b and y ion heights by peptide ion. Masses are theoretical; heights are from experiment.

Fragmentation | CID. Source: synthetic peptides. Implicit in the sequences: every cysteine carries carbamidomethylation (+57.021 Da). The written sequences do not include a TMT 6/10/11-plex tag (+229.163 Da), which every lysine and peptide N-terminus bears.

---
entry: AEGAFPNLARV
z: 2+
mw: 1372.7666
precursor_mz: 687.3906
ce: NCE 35
productMz: [301.207, 430.250, 458.309, 472.769, 487.271, 558.308, 572.352, 628.851, 669.404, 705.377, 816.473, 887.510, 916.473, 944.531, 1073.574]
i: [98, 246, 49, 33, 98, 443, 1000, 16, 508, 639, 131, 49, 82, 410, 164]
ion: ["b1", "b2", "y4", "y9^2", "b3", "b4", "y5", "b10^2", "y6", "b5", "y7", "y8", "b7", "y9", "y10"]

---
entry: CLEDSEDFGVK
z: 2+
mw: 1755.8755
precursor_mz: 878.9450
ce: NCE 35
productMz: [376.276, 390.201, 475.344, 503.285, 532.366, 632.328, 679.434, 747.354, 794.461, 834.386, 923.504, 963.429, 1010.536, 1078.456, 1125.562, 1225.524, 1254.605, 1282.546, 1367.689, 1381.614]
i: [260, 150, 90, 90, 150, 200, 1000, 870, 150, 120, 50, 120, 670, 810, 170, 90, 110, 100, 100, 150]
ion: ["y1", "b1", "y2", "b2", "y3", "b3", "y4", "b4", "y5", "b5", "y6", "b6", "y7", "b7", "y8", "b8", "y9", "b9", "y10", "b10"]

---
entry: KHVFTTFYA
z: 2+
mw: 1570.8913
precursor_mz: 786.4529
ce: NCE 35
productMz: [253.118, 485.816, 501.234, 536.339, 586.863, 587.428, 660.397, 724.487, 741.929, 749.350, 823.555, 970.624, 985.478, 1071.672, 1319.788]
i: [10, 150, 10, 170, 310, 450, 540, 100, 1000, 20, 100, 50, 40, 20, 10]
ion: ["y2", "b4^2", "y4", "b5^2", "b6^2", "b1", "b7^2", "b2", "b8^2", "y6", "b3", "b4", "y8", "b5", "b7"]

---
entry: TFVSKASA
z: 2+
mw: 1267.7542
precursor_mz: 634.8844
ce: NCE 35
productMz: [248.124, 303.195, 331.218, 469.779, 478.286, 511.326, 546.845, 577.355, 590.361, 605.382, 664.387, 692.414, 791.482, 938.551, 1021.645]
i: [40, 70, 240, 10, 280, 740, 980, 370, 1000, 320, 80, 500, 300, 450, 30]
ion: ["y3", "y4^2", "b1", "y7^2", "b2", "b5^2", "b6^2", "b3", "b7^2", "y4", "b4", "y5", "y6", "y7", "b5"]

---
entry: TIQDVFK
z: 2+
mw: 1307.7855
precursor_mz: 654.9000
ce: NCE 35
productMz: [331.218, 376.276, 444.302, 523.344, 572.361, 622.413, 687.387, 737.440, 786.456, 865.498, 933.524, 978.582]
i: [190, 180, 160, 320, 160, 890, 1000, 240, 210, 270, 140, 270]
ion: ["b1", "y1", "b2", "y2", "b3", "y3", "b4", "y4", "b5", "y5", "b6", "y6"]

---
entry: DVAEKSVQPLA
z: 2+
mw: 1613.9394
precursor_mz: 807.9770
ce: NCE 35
productMz: [300.192, 345.197, 444.266, 501.305, 515.303, 544.821, 586.348, 594.355, 644.345, 658.385, 706.911, 763.453, 971.609, 1001.603, 1088.635, 1100.651, 1171.688, 1187.704, 1270.757, 1315.762]
i: [30, 50, 30, 50, 30, 80, 20, 170, 200, 1000, 120, 370, 60, 30, 30, 20, 30, 80, 30, 160]
ion: ["y3", "b1", "b2", "b5^2", "b3", "b6^2", "y9^2", "b7^2", "b4", "b8^2", "b9^2", "b10^2", "y7", "b5", "b6", "y8", "y9", "b7", "y10", "b8"]

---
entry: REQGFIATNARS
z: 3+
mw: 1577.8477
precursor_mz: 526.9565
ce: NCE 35
productMz: [258.161, 322.190, 333.188, 350.701, 424.235, 440.238, 447.231, 468.749, 480.777, 515.314, 516.295, 532.778, 548.279, 566.819, 619.316, 623.841, 659.359, 700.394, 732.400, 847.462, 879.468, 936.490, 1064.548]
i: [100, 50, 50, 150, 600, 50, 250, 100, 450, 450, 600, 100, 450, 350, 1000, 1000, 550, 50, 350, 150, 100, 350, 50]
ion: ["b2^2", "b3^2", "y3", "b4^2", "b5^2", "y8^2", "y4", "y9^2", "b6^2", "b2", "b7^2", "y10^2", "y5", "b8^2", "y6", "b9^2", "b10^2", "b4", "y7", "b5", "y8", "y9", "y10"]

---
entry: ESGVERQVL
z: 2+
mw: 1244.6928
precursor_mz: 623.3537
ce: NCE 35
productMz: [231.170, 359.229, 400.735, 444.251, 446.245, 503.266, 508.272, 515.330, 557.806, 602.335, 644.373, 731.377, 743.441, 800.462, 887.478, 1015.537]
i: [50, 350, 20, 970, 140, 190, 990, 480, 1000, 1000, 80, 770, 30, 180, 630, 50]
ion: ["y2", "y3", "y7^2", "y8^2", "b2", "b3", "b7^2", "y4", "b8^2", "b4", "y5", "b5", "y6", "y7", "b6", "b7"]

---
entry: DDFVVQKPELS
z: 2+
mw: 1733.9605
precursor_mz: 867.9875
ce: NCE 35
productMz: [345.197, 445.229, 460.224, 515.311, 607.292, 638.379, 645.877, 694.403, 695.893, 706.361, 758.924, 802.487, 805.429, 815.466, 930.546, 933.488, 1029.614, 1128.683, 1275.751, 1290.746, 1390.778]
i: [110, 30, 470, 10, 190, 20, 910, 80, 20, 360, 1000, 320, 250, 920, 130, 190, 260, 80, 230, 120, 60]
ion: ["b1", "y4", "b2", "y7^2", "b3", "y9^2", "b7^2", "b8^2", "y10^2", "b4", "b9^2", "y5", "b5", "b10^2", "y6", "b6", "y7", "y8", "y9", "b7", "y10"]

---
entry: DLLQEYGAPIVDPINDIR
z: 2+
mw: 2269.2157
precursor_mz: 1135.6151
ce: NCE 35
productMz: [345.197, 458.281, 571.365, 699.424, 727.410, 828.466, 842.437, 941.505, 963.520, 991.530, 1048.551, 1119.588, 1151.642, 1216.641, 1222.679, 1279.700, 1329.725, 1428.794, 1442.764, 1543.821, 1571.806, 1699.865, 1812.949, 1926.033, 1983.027]
i: [40, 50, 90, 100, 1000, 190, 50, 30, 30, 160, 170, 320, 170, 10, 40, 110, 50, 60, 90, 500, 40, 20, 20, 20, 50]
ion: ["b1", "b2", "b3", "b4", "y6", "b5", "y7", "y8", "y17^2", "b6", "b7", "b8", "y10", "b9", "y11", "y12", "b10", "b11", "y13", "b12", "y14", "y15", "y16", "y17", "b16"]

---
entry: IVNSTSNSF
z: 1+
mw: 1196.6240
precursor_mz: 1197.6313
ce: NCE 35
productMz: [343.254, 442.323, 454.193, 555.241, 556.366, 642.273, 643.398, 744.445, 756.316, 831.477, 855.384, 945.520, 1032.552]
i: [100, 350, 20, 30, 410, 20, 370, 470, 20, 390, 80, 1000, 860]
ion: ["b1", "b2", "y4", "y5", "b3", "y6", "b4", "b5", "y7", "b6", "y8", "b7", "b8"]

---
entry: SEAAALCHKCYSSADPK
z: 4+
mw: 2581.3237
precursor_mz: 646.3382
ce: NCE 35
productMz: [237.168, 317.202, 330.200, 376.276, 446.245, 473.328, 476.267, 517.282, 529.611, 535.269, 550.961, 578.779, 583.965, 588.355, 604.304, 612.976, 659.356, 665.678, 704.008, 713.036, 713.897, 746.425, 757.408, 772.440, 793.913, 825.937, 833.457, 875.444, 905.953, 932.471, 962.495, 996.520, 998.013, 1055.509, 1156.551]
i: [40, 10, 10, 80, 20, 780, 160, 30, 200, 40, 60, 10, 200, 130, 70, 150, 250, 100, 1000, 10, 70, 70, 110, 100, 10, 90, 80, 20, 40, 70, 10, 20, 10, 80, 20]
ion: ["y2^2", "b1", "y4^2", "y1", "b2", "y2", "b9^3", "b3", "b10^3", "b8^2", "y10^3", "y8^2", "b11^3", "y3", "y11^3", "b12^3", "b5", "y13^3", "b15^3", "y15^3", "b9^2", "y5", "y9^2", "b6", "b10^2", "y10^2", "y6", "b11^2", "y11^2", "b7", "y12^2", "y7", "y13^2", "b15^2", "y8"]

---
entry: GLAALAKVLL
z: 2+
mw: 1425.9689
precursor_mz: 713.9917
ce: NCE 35
productMz: [245.186, 287.192, 344.254, 386.778, 400.276, 443.320, 471.313, 514.357, 542.350, 570.900, 591.902, 648.444, 655.434, 701.512, 726.471, 772.549, 885.633, 956.671, 1027.708, 1083.729, 1140.792, 1182.797]
i: [10, 60, 80, 20, 120, 20, 140, 60, 720, 30, 850, 1000, 170, 90, 60, 140, 140, 130, 130, 10, 30, 10]
ion: ["y2", "b1", "y3", "y5^2", "b2", "y6^2", "b3", "y8^2", "b4", "y9^2", "b8^2", "b9^2", "b5", "y4", "b6", "y5", "y6", "y7", "y8", "b7", "y9", "b8"]